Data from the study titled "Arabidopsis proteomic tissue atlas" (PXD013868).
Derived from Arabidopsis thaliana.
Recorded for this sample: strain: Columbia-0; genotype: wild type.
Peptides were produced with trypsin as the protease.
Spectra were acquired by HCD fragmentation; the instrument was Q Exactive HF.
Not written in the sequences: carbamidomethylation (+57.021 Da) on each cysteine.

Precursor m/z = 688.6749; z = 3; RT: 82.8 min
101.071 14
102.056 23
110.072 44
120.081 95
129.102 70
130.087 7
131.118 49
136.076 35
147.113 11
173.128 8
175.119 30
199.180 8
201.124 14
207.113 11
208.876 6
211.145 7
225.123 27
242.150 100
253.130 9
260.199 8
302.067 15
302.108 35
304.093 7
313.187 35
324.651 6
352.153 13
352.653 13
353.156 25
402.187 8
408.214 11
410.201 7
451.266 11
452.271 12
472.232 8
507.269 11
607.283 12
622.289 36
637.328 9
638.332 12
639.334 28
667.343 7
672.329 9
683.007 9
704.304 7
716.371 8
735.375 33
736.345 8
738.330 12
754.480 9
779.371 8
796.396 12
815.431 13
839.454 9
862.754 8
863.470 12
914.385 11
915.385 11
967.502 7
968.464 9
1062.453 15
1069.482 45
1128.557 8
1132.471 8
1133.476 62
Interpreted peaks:
m/z 120.081: F immonium
m/z 622.289: y5
m/z 136.076: Y immonium
m/z 735.375: y6
m/z 175.119: y1
m/z 102.056: E immonium
m/z 101.071: Q immonium
m/z 863.470: y7
m/z 507.269: y4
m/z 968.464: y15(2+)
m/z 683.007: prec-NH3(3+)
m/z 779.371: b12(2+)
m/z 667.343: prec-CH4SO(3+)
Leading candidate: KM[Oxidation]YDLIEEYKLN[Deamidated]GQFR - likely
Measured neutral mass: 2063.003 Da